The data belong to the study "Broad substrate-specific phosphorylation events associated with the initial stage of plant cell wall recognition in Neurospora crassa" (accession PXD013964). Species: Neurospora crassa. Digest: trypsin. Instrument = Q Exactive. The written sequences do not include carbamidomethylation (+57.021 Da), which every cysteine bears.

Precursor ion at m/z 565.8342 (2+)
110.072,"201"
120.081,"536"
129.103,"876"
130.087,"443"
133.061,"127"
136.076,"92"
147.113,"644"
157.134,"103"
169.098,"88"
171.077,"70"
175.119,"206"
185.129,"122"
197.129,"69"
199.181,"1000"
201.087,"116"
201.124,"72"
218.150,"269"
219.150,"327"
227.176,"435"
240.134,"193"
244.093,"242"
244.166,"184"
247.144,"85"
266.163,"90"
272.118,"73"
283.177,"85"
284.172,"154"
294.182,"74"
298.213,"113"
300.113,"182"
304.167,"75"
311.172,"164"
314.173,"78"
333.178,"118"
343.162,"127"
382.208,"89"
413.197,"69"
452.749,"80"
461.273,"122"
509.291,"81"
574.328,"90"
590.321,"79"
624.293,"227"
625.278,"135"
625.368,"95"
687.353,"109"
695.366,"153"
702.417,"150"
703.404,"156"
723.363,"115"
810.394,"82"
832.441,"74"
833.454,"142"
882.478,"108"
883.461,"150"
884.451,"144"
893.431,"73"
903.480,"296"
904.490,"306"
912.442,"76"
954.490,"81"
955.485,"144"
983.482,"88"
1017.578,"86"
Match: ILAMKDQLAK - confident
PTMs: none
Monoisotopic mass: 1129.6529 Da
Precursor error: +0.8 ppm
Intensity explained: 42%
Bonds covered: 7 of 9
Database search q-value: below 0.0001
Protein: Pentafunctional AROM polypeptide (aro-1, Q8X071)
Residues: 748-757
Organism: Neurospora crassa
Fragment assignments:
a2	199.181
y1-H2O	129.103
y1	147.113
y1-NH3	130.087
b2	227.176
y8	904.490
y2	218.150
y6	702.417
y7	833.454
b3	298.213
y5	574.328
y9	1017.578
y9++	509.291
y8++	452.749
y2-NH3	201.124